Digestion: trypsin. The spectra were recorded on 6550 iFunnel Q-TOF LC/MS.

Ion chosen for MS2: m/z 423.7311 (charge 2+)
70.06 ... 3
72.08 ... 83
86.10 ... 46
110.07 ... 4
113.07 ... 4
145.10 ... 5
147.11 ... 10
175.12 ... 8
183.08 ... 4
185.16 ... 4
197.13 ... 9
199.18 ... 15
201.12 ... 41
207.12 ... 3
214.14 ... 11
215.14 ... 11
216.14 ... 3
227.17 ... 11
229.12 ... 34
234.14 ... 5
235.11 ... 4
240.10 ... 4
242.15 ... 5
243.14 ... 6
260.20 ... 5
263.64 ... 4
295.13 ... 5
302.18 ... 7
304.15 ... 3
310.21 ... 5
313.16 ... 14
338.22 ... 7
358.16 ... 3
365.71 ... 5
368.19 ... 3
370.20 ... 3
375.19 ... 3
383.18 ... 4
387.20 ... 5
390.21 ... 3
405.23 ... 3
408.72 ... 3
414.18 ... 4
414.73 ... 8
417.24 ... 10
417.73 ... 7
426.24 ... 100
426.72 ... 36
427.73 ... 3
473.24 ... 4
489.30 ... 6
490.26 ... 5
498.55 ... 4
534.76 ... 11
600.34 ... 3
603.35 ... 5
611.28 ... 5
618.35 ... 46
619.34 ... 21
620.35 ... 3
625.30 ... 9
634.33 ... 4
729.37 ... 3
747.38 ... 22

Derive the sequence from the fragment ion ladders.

Precursor at m/z 423.7311 and 2+, hence neutral mass 845.448 Da.

Beginning at water plus a proton (19.018), read the y ions from the C-terminus:
y1 147.11: +128.09 = K
y2 260.20: +113.09 = L/I
y ion 489.30: +229.10 = a gap (could be Q + T, in either order)
y ion 618.35: +129.05 = E
y ion 747.38: +129.03 = E
Last y ion to MH+: 99.07 = V

b ladder, read from the N-terminal end, beginning with a proton (1.007):
b2 229.12: +228.11 = a gap (could be D + L/I, or E + V, or M + P, in either order)
b3 358.16: +129.04 = E

Together the steps give VEE<229.10>LK, with each open stretch written as its mass. Mass does not tell L from I, so L stands for either.

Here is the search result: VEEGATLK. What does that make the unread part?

The gap of 229.10 is GAT, calculated 229.106.
The peptide's calculated mass is 845.449 Da.

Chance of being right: 99%
Ions assigned: y1 147.11; y2 260.20; y5 489.30; y6 618.35; y7 747.38; b2 229.12; b3 358.16; y6-H2O 600.34; y7-H2O 729.37; a2 201.12; prec-H2O++ 414.73; imm V 72.08; imm L/I 86.10